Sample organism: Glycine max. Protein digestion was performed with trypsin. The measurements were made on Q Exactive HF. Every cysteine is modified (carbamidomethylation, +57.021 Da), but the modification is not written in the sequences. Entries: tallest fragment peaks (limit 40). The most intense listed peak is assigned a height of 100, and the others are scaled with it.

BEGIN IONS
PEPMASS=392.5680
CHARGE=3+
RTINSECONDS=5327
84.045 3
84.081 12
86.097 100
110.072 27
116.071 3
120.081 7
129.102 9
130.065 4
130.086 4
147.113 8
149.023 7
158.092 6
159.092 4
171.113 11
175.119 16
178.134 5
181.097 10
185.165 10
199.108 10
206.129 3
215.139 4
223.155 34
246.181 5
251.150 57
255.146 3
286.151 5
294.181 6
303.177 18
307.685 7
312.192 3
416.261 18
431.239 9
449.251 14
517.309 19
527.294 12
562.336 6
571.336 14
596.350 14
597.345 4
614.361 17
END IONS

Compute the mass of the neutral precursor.
It comes to 1174.682 Da, via (m/z − 1.00728) × 3.

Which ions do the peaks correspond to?
175.119 y1+ +R, 303.177 y3+ +GA, 416.261 y4+ +L, 517.309 y5+ +T, 614.361 y6+ +P, 307.685 y6++, 251.150 b2+ +HL, 449.251 b4+ +PT, 562.336 b5+ +L, 158.092 y1-NH3+, 286.151 y3-NH3+, 596.350 y6-H2O+, 431.239 b4-H2O+, 223.155 a2+, 171.113 internal-LG, 181.097 internal-PT-H2O, 199.108 internal-PT, 215.139 internal-TL, 294.181 internal-LPT-H2O, 312.192 internal-LPT, 86.097 imm L/I, 110.072 imm H

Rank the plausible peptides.
HLPTLPTLGAR 0.99

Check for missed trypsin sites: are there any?
None were missed.